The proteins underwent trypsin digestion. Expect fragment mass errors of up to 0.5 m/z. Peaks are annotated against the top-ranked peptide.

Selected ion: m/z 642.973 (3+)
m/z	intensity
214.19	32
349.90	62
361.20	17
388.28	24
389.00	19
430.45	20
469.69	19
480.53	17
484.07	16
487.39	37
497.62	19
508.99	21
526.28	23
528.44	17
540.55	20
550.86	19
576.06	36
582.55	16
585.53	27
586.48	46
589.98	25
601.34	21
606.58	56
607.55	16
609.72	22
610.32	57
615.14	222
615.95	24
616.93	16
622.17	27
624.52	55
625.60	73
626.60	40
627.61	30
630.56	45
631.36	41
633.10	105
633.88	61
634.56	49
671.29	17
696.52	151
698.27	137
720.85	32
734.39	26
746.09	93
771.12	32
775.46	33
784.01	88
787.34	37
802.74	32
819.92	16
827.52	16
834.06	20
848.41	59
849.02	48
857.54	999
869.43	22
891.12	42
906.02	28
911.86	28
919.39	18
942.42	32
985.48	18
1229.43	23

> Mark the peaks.
487.39 = y4 | 601.34 = y5 | 698.27 = y6 | 942.42 = y8 | 734.39 = y13 2+ | 784.01 = y14 2+ | 857.54 = y15 2+ | 214.19 = b2 | 985.48 = b9 | 1229.43 = b11 | 615.14 = b11 2+ | 720.85 = b13 2+ | 891.12 = b16 2+

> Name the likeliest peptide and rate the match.
NVFVMHGSLDEPNPENK - 99%

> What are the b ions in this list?
b2, b9, b11, b13 and b16.